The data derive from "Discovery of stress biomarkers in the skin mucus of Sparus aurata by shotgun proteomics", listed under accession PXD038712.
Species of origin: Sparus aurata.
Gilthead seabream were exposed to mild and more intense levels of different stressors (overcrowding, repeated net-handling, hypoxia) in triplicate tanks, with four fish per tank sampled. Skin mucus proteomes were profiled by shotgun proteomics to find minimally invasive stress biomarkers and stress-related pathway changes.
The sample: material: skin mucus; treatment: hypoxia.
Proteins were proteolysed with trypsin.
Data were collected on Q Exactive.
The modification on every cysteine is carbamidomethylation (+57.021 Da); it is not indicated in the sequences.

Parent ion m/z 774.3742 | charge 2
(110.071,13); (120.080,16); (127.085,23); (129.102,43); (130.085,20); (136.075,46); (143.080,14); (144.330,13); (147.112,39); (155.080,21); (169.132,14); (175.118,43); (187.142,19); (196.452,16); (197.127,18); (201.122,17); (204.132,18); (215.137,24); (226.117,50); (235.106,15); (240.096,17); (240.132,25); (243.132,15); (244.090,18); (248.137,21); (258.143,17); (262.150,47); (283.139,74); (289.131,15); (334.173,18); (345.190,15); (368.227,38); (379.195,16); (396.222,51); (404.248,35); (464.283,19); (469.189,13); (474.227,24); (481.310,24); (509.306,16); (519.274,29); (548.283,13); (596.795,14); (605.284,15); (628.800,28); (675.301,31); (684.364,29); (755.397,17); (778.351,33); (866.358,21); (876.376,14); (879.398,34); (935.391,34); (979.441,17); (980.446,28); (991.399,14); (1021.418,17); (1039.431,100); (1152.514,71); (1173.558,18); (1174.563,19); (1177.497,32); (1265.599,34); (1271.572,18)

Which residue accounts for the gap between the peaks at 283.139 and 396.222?
The observed gap, 113.083, agrees with the residue mass of leucine or isoleucine (L/I), 113.084.

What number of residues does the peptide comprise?
The peptide is 15 residues long.

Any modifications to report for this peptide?
No.

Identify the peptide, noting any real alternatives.
  GPQLICTGSDDGTVK, 99%

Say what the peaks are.
  127.085 a2
  129.102 y1-H2O
  130.085 y1-NH3
  147.112 y1
  155.080 b2
  240.132 int. GTV-H2O
  258.143 int. GTV
  283.139 b3
  368.227 a4
  379.195 b4-NH3
  396.222 b4
  404.248 y4
  481.310 a5
  509.306 b5
  519.274 y5
  778.351 y8
  879.398 y9
  1021.418 y10-H2O
  1039.431 y10
  1152.514 y11
  1265.599 y12